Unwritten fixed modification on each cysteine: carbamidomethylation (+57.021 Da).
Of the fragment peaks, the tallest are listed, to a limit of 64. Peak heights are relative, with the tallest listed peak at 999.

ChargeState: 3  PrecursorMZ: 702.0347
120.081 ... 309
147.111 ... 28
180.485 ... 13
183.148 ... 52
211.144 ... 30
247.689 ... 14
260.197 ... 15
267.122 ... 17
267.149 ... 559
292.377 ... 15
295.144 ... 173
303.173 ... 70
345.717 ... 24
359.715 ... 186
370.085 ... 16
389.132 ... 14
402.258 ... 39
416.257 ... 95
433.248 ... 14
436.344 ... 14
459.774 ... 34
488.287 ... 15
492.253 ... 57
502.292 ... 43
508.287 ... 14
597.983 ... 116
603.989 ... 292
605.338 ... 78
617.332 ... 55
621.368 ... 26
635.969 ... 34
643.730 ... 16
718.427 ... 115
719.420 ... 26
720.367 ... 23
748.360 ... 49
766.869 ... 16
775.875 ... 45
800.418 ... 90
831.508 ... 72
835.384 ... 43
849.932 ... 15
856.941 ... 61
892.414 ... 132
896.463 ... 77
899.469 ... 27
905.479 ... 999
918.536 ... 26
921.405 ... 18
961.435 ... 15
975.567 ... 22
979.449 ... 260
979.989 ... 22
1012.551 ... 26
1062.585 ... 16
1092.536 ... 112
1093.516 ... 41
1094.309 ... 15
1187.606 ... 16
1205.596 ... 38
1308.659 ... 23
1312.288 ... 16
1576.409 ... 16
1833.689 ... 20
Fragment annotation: 147.111 y1 +K, 260.197 y2 +I, 502.292 y4 +NQ, 617.332 y5 +D, 748.360 y6 +M, 835.384 y7 +S, 892.414 y8 +G, 979.449 y9 +S, 1092.536 y10 +L, 1205.596 y11 +L, 800.418 y15²⁺, 856.941 y16²⁺ +I, 905.479 y17²⁺ +P, 603.989 y17³⁺, 295.144 b2 +FF, 899.469 b8, 1012.551 b9 +L, 961.435 y9-H2O, 1187.606 y11-H2O, 896.463 y17-H2O²⁺, 849.932 b16-H2O²⁺, 267.149 a2, 183.148 internal PI-CO, 211.144 internal PI, 492.253 internal PISGH, 605.338 internal PISGHL, 120.081 imm F
Sequence: FFPISGHLLLSGSMDNQIK (0.99)
Mods: none | Precursor mass error: -0.0 ppm | Backbone bonds with an ion: 13 of 18 | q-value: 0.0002 | Precursor neutral mass: 2103.082 Da

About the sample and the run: Source organism: Schizosaccharomyces pombe. Sample conditions: strain: h- cwf28-TAP::KanMX4; genotype: Cwf28 C-terminally TAP-tagged; material: tandem affinity purification eluate from cells; treatment: bait: Cwf28-TAP; medium: YE + 5S, 32 °C; extract: tandem affinity purification, tryptic digest. Digested with trypsin. Data were collected with HCD fragmentation on LTQ Orbitrap Elite.